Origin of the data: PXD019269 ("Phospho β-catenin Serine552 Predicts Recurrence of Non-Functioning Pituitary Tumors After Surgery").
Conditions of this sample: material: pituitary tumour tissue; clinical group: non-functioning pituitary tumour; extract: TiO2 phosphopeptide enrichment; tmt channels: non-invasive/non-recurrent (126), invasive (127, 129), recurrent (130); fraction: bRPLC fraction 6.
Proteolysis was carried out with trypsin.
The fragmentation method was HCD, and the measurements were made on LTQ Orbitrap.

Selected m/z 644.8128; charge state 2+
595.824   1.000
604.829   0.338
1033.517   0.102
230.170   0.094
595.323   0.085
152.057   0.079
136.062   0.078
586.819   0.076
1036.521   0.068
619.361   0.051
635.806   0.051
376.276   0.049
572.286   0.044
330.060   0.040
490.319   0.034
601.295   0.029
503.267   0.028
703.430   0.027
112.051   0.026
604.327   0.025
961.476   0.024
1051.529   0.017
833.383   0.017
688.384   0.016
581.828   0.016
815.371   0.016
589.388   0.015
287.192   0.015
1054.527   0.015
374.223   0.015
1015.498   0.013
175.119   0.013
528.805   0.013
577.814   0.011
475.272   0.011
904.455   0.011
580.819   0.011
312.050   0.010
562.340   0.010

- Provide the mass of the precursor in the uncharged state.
  The neutral mass is 1287.611 Da, from (m/z − 1.00728) × 2.

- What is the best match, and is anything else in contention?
  [+229.1629]-GSES[+79.9663]GGEK[+229.1629]
Posterior probability: 99%

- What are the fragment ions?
  intact tag 230.170
b1 287.192
b2 374.223
y1 376.276
a3 475.272
b3 503.267
y3 562.340
b4-H3PO4 572.286
precursor-H3PO4++ 595.824
y4 619.361
precursor-H2O++ 635.806
y5-H3PO4 688.384
b7-H3PO4 815.371
y7-H3PO4 904.455

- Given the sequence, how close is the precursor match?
  The calculated value is m/z 644.8130, and the resulting error is -0.2 ppm.

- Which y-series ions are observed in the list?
  y1, y3 and y4.

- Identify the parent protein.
  Sal-like protein 2 (SALL2, Q9Y467), residues 787 to 794.

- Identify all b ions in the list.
  b1, b2 and b3.